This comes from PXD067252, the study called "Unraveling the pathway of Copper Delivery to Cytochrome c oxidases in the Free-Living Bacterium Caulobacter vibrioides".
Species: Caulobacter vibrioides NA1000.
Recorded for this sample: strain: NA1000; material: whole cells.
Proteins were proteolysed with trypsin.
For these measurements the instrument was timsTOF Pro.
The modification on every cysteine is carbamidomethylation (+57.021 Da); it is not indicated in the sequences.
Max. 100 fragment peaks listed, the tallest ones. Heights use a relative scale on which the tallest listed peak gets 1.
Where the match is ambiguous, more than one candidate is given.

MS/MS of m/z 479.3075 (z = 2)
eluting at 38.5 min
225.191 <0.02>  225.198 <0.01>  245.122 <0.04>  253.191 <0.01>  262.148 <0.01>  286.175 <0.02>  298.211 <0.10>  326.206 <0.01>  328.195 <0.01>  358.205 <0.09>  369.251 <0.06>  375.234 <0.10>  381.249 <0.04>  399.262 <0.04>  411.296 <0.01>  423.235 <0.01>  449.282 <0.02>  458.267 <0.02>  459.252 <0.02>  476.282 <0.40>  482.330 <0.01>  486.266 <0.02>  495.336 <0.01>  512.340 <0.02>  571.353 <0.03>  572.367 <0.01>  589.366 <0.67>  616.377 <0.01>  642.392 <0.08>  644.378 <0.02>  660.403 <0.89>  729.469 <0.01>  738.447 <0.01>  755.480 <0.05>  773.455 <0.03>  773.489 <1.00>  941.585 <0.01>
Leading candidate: AILALTLSR
How sure: almost certain
Runners-up: n/a
Modifications: none | Theoretical neutral mass: 956.6019 Da | Precursor error: -1.5 ppm | Bond coverage: 6 of 8 | From protein: DNA gyrase subunit A (gyrA, A0A0H3C8L4) | Organism: Caulobacter vibrioides | Residues the ladder does not order: A1-I2, S8-R9
Peak labels:
773.489: y7+
660.403: y6+
589.366: y5+
476.282: y4+
298.211: b3+
375.234: y3+
358.205: y3-NH3+
642.392: y6-H2O+
369.251: b4+
755.480: y7-H2O+
245.122: y2-NH3+
399.262: int(LALT)
571.353: y5-H2O+
286.175: int(ALT)
459.252: y4-NH3+
458.267: y4-H2O+
411.296: int(ILAL)
482.330: b5+
262.148: y2+